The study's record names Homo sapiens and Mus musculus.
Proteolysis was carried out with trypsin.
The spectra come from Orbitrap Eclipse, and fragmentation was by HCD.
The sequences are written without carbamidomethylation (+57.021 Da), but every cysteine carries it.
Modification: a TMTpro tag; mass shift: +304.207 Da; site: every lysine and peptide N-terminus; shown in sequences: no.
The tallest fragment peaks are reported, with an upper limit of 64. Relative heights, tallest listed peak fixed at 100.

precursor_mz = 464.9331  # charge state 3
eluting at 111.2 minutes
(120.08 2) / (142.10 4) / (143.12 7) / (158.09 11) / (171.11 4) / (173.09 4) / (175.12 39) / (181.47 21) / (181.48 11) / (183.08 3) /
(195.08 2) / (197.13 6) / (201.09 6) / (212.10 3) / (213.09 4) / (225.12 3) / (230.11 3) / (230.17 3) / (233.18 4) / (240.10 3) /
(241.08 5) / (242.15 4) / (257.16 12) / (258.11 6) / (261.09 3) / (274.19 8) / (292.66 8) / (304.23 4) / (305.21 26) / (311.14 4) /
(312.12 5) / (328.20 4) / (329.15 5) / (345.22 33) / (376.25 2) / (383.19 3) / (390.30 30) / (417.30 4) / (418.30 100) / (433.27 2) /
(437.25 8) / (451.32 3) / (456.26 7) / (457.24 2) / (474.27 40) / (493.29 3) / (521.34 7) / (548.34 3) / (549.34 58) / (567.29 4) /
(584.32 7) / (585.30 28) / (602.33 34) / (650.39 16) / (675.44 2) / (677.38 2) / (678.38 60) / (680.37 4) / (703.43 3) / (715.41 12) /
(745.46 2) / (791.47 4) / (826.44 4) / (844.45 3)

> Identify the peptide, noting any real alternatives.
LMELQEAVR
Certainty: 99%

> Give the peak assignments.
175.12 (y1) | 274.19 (y2) | 345.22 (y3) | 474.27 (y4) | 602.33 (y5) | 715.41 (y6) | 844.45 (y7) | 418.30 (b1) | 549.34 (b2) | 678.38 (b3) | 791.47 (b4) | 158.09 (y1-NH3) | 257.16 (y2-NH3) | 328.20 (y3-NH3) | 456.26 (y4-H2O) | 457.24 (y4-NH3) | 584.32 (y5-H2O) | 585.30 (y5-NH3) | 292.66 (y5-H2O²⁺) | 826.44 (y7-H2O) | 390.30 (a1) | 521.34 (a2) | 650.39 (a3) | 143.12 (internal AV-CO) | 171.11 (internal AV) | 173.09 (internal EA-CO) | 183.08 (internal EA-H2O) | 201.09 (internal EA) | 230.11 (internal QE-CO) | 240.10 (internal QE-H2O) | 242.15 (internal LQ) | 258.11 (internal QE) | 261.09 (internal ME) | 311.14 (internal QEA-H2O) | 329.15 (internal QEA) | 305.21 (whole tag)

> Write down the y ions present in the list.
y1, y2, y3, y4, y5, y6 and y7.

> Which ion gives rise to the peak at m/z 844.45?
Ion: y7. m/z: 844.45. Corresponds to the last 7 residues (ELQEAVR), charge 1+.

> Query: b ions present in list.
b1, b2, b3 and b4.

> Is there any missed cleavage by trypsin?
None.